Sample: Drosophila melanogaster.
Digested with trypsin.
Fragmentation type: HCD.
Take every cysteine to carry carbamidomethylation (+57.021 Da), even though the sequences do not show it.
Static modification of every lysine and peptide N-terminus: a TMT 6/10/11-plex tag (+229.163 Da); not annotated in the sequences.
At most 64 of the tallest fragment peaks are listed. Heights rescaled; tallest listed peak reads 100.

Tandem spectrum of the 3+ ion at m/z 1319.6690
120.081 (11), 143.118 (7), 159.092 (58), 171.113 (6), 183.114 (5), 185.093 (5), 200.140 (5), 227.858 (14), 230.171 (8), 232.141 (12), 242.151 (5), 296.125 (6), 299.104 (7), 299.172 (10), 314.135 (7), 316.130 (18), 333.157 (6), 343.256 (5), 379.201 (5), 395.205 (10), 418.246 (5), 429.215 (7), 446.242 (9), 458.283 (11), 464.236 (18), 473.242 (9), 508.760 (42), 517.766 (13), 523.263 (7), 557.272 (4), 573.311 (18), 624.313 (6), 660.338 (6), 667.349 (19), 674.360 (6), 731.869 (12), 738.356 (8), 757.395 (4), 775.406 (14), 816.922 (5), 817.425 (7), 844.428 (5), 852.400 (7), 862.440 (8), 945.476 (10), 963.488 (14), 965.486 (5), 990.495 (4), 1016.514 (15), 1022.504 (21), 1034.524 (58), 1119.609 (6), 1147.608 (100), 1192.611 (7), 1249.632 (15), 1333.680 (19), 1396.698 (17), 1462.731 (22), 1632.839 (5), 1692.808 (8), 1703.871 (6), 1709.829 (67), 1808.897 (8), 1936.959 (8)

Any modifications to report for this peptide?
No reportable modification.

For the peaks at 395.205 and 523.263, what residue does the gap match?
The two peaks differ by 128.058; this matches glutamine (Q), residue mass 128.059.

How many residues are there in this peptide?
The peptide has 35 residues.

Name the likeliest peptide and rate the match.
IDDTTSTALWELGAFGIQVPSEFGGLGLNNTQYGR
Conf.: 0.99
Runners-up: none found

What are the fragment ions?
{"imm F": 120.08, "int LG-CO": 143.12, "imm W": 159.09, "int LG": 171.11, "int PS": 185.09, "tag ion": 230.17, "y2": 232.14, "int IQ": 242.15, "int PSE-H2O": 296.13, "int GIQ": 299.17, "int PSE": 314.14, "int WE": 316.13, "int GAFG": 333.16, "b1": 343.26, "y3": 395.21, "int LWE": 429.22, "int FGIQ": 446.24, "b2": 458.28, "y4": 523.26, "b3": 573.31, "y5": 624.31, "b4": 674.36, "y6": 738.36, "b5-H2O": 757.40, "b5": 775.41, "b6-H2O": 844.43, "y7": 852.40, "b6": 862.44, "b7-H2O": 945.48, "b7": 963.49, "y8": 965.49, "b8-H2O": 1016.51, "y9": 1022.50, "b8": 1034.52, "a9": 1119.61, "b9": 1147.61, "y11": 1192.61, "y12": 1249.63, "b10": 1333.68, "y13": 1396.70, "b11": 1462.73, "b13": 1632.84, "y16-NH3": 1692.81, "b14": 1703.87, "y16": 1709.83, "y17": 1808.90, "y18": 1936.96}

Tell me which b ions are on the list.
b1, b2, b3, b4, b5, b6, b7, b8, b9, b10, b11, b13 and b14.